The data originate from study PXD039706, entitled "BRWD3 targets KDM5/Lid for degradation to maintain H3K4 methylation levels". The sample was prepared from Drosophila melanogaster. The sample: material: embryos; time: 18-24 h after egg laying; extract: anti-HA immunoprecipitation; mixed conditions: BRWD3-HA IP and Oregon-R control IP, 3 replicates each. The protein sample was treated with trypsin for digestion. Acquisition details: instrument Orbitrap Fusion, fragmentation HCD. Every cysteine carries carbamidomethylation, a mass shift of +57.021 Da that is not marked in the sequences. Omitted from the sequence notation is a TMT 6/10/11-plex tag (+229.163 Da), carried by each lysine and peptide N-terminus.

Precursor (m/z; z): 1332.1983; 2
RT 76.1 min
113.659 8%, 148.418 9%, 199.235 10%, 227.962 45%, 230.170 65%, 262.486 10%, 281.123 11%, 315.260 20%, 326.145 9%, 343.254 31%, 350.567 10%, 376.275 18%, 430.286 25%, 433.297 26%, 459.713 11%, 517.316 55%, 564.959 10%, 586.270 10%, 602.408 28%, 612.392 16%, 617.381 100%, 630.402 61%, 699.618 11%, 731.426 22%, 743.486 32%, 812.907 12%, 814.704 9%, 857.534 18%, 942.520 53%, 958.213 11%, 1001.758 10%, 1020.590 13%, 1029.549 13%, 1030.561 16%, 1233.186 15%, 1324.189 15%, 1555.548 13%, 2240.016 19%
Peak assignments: 376.275 is y1, 433.297 is y2, 617.381 is y4, 731.426 is y5, 942.520 is y7, 1029.549 is y8, 343.254 is b1, 430.286 is b2, 517.316 is b3, 630.402 is b4, 743.486 is b5, 857.534 is b6, 1020.590 is b7, 612.392 is b4-H2O, 315.260 is a1, 602.408 is a4, 326.145 is int. PNN, 230.170 is cleaved tag, 1030.561 is y8 isotope
Peptide call: ISSIINYNEGQWSPNNPSGK
Match probability: 99%
Other contenders: nothing close
Molecular formula: C112[13C]8H185N29[15N]2O37 | Calculated mass: 2662.3757 Da | Mass error: +2.4 ppm | Share of listed intensity explained: 71% | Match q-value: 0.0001